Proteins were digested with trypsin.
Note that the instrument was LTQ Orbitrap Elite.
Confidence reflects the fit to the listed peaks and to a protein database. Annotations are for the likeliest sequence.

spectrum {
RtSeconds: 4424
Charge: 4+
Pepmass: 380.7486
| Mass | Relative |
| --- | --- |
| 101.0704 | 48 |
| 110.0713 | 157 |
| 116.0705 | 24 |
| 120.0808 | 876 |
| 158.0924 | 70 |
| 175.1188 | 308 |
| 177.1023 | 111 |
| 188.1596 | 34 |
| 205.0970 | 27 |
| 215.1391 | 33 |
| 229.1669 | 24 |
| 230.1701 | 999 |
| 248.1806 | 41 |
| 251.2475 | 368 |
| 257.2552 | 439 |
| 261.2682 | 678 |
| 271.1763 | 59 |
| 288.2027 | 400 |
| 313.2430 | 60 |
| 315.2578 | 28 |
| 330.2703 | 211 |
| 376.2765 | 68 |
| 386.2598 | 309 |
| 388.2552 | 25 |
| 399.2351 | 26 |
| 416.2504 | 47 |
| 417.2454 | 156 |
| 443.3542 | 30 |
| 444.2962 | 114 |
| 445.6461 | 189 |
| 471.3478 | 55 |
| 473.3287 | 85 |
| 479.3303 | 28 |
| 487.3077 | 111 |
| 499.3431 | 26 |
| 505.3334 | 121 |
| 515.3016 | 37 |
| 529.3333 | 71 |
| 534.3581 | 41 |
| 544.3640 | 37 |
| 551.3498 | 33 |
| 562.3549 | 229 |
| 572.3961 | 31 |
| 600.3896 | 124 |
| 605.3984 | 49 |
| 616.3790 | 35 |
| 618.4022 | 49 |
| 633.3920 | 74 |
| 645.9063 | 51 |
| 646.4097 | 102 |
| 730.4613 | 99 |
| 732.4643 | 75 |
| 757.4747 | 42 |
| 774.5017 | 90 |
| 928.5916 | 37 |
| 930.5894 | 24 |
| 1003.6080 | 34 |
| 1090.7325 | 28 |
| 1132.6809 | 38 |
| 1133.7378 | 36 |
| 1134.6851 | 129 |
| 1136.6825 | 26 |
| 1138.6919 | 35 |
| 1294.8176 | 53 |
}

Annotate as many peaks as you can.
101.07 [a2] | 120.08 [imm. F] | 158.09 [y1-NH3] | 175.12 [y1] | 230.17 [whole tag] | 271.18 [y2-NH3] | 288.20 [y2] | 399.24 [y3-H2O] | 417.25 [y3] | 444.30 [y5++] | 562.35 [int. GFK(tmt)] | 600.39 [int. IK(tmt)E] | 605.40 [a4] | 633.39 [b4] | 757.47 [y4-NH3] | 774.50 [y4]

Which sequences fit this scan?
1. AGFK(tmt)IK(tmt)ELR [0.99]